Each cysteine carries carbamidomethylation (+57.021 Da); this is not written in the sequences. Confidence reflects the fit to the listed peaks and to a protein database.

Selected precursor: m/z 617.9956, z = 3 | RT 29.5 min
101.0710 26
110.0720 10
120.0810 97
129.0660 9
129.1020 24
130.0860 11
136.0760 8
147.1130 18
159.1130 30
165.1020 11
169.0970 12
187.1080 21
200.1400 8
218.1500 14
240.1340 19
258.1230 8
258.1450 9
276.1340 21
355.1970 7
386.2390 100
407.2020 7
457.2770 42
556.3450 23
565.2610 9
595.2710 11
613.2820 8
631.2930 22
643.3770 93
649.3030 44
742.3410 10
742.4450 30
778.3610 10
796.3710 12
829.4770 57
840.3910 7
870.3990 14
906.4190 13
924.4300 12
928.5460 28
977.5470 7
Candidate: K(hex)TEQFQVSVSVAPAAK
Match confidence: 85%
Competing matches: another sequence or form - 15%
PTMs: a hexose on K1
Elemental formula: C81H134N20O29
Mass error: +1.3 ppm
Intensity explained: 87%
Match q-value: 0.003
From protein: Inter-alpha-trypsin inhibitor heavy chain H4 (ITIH4, Q3T052)
Neutral mass: 1850.965 Da
Marked peaks: 147.1130 -> y1+, 218.1500 -> y2+, 386.2390 -> y4+, 457.2770 -> y5+, 556.3450 -> y6+, 643.3770 -> y7+, 742.4450 -> y8+, 829.4770 -> y9+, 928.5460 -> y10+, 649.3030 -> b4+, 796.3710 -> b5+, 924.4300 -> b6+, 129.1020 -> y1-H2O+, 130.0860 -> y1-NH3+, 200.1400 -> y2-H2O+, 631.2930 -> b4-H2O+, 778.3610 -> b5-H2O+, 906.4190 -> b6-H2O+, 159.1130 -> internal VS-CO, 169.0970 -> internal AP, 187.1080 -> internal VS, 240.1340 -> internal APA, 258.1450 -> internal SVA, 276.1340 -> internal QF, 355.1970 -> internal SVAP, 101.0710 -> Q immonium, 120.0810 -> F immonium

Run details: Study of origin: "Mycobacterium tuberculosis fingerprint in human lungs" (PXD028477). The study's record names Homo sapiens and Mycobacterium tuberculosis H37Rv. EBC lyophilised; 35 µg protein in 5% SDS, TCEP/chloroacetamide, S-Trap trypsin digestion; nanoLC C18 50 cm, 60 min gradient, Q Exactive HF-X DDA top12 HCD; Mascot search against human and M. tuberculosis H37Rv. The digestion used trypsin. Data were collected on Q Exactive HF-X.